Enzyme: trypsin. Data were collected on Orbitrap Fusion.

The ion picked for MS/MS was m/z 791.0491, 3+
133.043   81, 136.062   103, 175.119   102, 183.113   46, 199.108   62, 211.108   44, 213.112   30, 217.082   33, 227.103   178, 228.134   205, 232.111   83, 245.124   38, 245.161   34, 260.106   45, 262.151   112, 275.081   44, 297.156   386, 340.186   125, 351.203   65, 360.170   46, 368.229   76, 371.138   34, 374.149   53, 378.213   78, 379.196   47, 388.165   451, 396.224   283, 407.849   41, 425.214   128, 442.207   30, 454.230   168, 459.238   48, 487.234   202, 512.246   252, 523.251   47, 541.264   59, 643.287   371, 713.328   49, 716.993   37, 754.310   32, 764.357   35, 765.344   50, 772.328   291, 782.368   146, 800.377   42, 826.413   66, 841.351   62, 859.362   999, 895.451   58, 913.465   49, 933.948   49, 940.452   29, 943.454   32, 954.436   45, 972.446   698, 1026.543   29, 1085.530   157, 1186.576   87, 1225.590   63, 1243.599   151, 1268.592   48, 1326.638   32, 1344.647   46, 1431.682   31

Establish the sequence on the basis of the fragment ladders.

The neutral mass is 2370.125 Da for the 3+ precursor at m/z 791.0491.

y series, read from the C-terminus, starting from water plus a proton (19.018):
y1 175.119: +156.101 = R
y2 262.151: +87.032 = S
y3 425.214: +163.063 = Y
y4 512.246: +87.032 = S
y5 643.287: +131.041 = M
y6 772.328: +129.041 = E
y7 859.362: +87.034 = S
y8 972.446: +113.084 = L/I
y9 1085.530: +113.084 = L/I
y10 1186.576: +101.046 = T
y11 1243.599: +57.023 = G
y12 1344.647: +101.048 = T
y13 1431.682: +87.035 = S
Interval from the last y ion to the full peptide (MH+): 939.45 = residues not identified by this step

b ions read from the N-terminal end; the starting point is a proton (1.007):
b2 228.134: +227.127 = a gap, perhaps A + R, or L/I + N, or Q + V
b3 388.165: +160.031 = C(+57.02)
b4 487.234: +99.069 = V
b6 713.328: +226.094 = a gap, perhaps E + P
b7 826.413: +113.085 = L/I
b8 940.452: +114.039 = N

These steps get as far as <227.127>C(cam)V<226.094>LNSTGTLLSEMSYSR, leaving the gaps open. I and L are not distinguished.

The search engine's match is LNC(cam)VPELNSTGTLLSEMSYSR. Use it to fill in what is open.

The gap of 227.127 is LN, calculated 227.127.
The gap of 226.094 is PE, calculated 226.095.
The whole peptide comes to 2370.120 Da, against 2370.125 measured.

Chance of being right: 0.99
Peak annotations:
ion	m/z
y_7	859.362
y_8	972.446
b_3	388.165
y_5	643.287
y_6	772.328
y_4	512.246
b_2	228.134
b_4	487.234
int(PE)	227.103
int(PELN)	454.230
y_9	1085.530
y_11	1243.599
y_3	425.214
int(PEL)	340.186
y_2	262.151
y_1	175.119
y_10	1186.576
int(C(cam)V-CO)	232.111
C(cam) immonium	133.043
b_7	826.413
y_11-H2O	1225.590
int(PE-CO)	199.108
y_7-H2O	841.351
int(PELNS)	541.264
int(NC(cam)V)	374.149
y_17-H2O++	933.948
b_6	713.328
b_12-H2O	1268.592
a_4	459.238
a_3	360.170
y_12	1344.647
y_8-H2O	954.436
int(C(cam)V)	260.106
int(NC(cam))	275.081
b_2-NH3	211.108
y_2-NH3	245.124
y_14-H2O++	764.357
b_3-NH3	371.138
int(SE)	217.082
y_12-H2O	1326.638
y_13	1431.682
y_3++	213.112
b_8	940.452